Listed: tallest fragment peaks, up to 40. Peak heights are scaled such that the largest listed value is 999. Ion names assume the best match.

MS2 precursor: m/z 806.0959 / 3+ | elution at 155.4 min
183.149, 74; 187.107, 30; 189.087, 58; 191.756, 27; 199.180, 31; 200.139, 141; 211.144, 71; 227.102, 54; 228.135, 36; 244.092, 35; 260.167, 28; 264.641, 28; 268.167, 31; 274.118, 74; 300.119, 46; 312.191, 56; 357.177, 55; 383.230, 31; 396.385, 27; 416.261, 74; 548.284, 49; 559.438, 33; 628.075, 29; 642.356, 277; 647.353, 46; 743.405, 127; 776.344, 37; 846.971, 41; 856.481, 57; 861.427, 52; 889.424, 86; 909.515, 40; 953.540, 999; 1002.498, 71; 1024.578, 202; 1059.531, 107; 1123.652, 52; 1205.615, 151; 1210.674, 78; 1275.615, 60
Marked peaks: 953.540 -> y9+; 642.356 -> y6+; 1024.578 -> y10+; 743.405 -> y7+; 1059.531 -> b10+; 889.424 -> b8+; 1210.674 -> y12+; 183.149 -> PL-CO internal; 416.261 -> y4+; 211.144 -> PL internal; 1275.615 -> b12-H2O+; 189.087 -> b2+; 856.481 -> y8+; 312.191 -> PLT internal; 357.177 -> NEL internal; 227.102 -> PE internal; 861.427 -> a8+; 1123.652 -> y11+; 300.119 -> b3-H2O+; 776.344 -> b7+; 244.092 -> NE internal; 268.167 -> VAP internal; 383.230 -> APLT internal; 187.107 -> SV internal; 264.641 -> y5-NH3++
Putative peptide: STESKNELLGFSVAPLTPELAGR
Confidence in the match: almost certain
Chemical formula: C106H174N28O36 | Explained intensity: 77% | Bond coverage: 12 of 22 | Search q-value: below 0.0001 | Protein match: Serine protease (CT1447, Q8KCH4) | Species: Chlorobaculum tepidum | Observed mass: 2415.266 Da

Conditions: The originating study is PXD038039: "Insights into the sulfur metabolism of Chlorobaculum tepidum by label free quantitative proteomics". The sample was taken from Chlorobaculum tepidum TLS. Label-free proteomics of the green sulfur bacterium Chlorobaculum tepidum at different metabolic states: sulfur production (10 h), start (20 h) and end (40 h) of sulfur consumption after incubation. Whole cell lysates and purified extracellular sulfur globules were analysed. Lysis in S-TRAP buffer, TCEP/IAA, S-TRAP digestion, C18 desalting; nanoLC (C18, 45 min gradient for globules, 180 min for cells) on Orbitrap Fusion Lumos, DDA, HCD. Sample conditions: material: whole cell lysate; time: 40 hours post incubation. The peptides come from proteins digested with trypsin. Fragmentation: HCD.